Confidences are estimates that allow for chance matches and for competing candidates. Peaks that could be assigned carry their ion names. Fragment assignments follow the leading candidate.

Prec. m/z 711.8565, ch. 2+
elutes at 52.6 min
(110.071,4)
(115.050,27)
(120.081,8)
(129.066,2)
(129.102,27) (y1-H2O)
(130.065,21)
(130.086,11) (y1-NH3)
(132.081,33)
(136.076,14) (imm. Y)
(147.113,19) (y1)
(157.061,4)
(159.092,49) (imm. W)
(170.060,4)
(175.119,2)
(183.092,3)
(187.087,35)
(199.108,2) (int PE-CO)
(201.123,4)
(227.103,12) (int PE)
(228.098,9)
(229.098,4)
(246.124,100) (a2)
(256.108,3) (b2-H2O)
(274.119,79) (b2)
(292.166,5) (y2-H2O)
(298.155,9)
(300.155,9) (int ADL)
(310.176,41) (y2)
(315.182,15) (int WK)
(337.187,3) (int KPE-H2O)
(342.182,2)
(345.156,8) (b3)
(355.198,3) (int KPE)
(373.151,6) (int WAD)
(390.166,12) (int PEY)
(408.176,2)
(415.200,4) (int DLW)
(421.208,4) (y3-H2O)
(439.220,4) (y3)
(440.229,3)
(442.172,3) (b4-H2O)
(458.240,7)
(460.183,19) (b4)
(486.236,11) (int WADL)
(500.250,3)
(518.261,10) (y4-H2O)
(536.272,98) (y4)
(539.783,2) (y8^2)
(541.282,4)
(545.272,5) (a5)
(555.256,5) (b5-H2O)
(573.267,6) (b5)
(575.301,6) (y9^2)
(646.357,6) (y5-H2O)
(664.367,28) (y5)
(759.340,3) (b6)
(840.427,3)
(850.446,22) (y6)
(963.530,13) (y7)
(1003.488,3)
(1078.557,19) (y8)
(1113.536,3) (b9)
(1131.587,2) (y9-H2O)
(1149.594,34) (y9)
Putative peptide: SWADLWKPEYK
Probability: 99%
Elemental formula: C69H95N15O18
Calculated monoisotopic mass: 1421.6980 Da
Precursor mass error: +0.3 ppm
Cleavages seen: 9 of 10
Observed mass: 1421.698 Da
Cleavage: one end was not made by the enzyme

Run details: Digest: trypsin. The fragments were produced by HCD.